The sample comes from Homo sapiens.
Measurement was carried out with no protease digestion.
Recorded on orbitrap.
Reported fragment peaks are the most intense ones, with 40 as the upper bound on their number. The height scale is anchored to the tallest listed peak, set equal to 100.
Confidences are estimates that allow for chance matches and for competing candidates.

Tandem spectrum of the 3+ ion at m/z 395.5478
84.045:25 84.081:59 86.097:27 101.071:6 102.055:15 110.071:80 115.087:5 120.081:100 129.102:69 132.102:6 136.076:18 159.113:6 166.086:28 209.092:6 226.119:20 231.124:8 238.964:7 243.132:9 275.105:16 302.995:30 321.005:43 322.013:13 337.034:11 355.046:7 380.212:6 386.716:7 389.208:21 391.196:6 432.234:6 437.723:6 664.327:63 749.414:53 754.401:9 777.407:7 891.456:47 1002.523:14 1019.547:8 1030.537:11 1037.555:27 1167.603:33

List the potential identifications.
{"HQRQNINKF": "almost certain, 99%"}

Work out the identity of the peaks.
immonium Q-NH3 = 84.05; immonium K-NH3 = 84.08; immonium L/I = 86.10; immonium Q = 101.07; immonium H = 110.07; immonium F = 120.08; y1 = 166.09; b6 2+ = 389.21; y3-NH3 = 391.20; b7-NH3 2+ = 437.72; b5 = 664.33; a6 = 749.41; b6 = 777.41; b7 = 891.46; b8-NH3 = 1002.52; b8 = 1019.55; y8-NH3 = 1030.54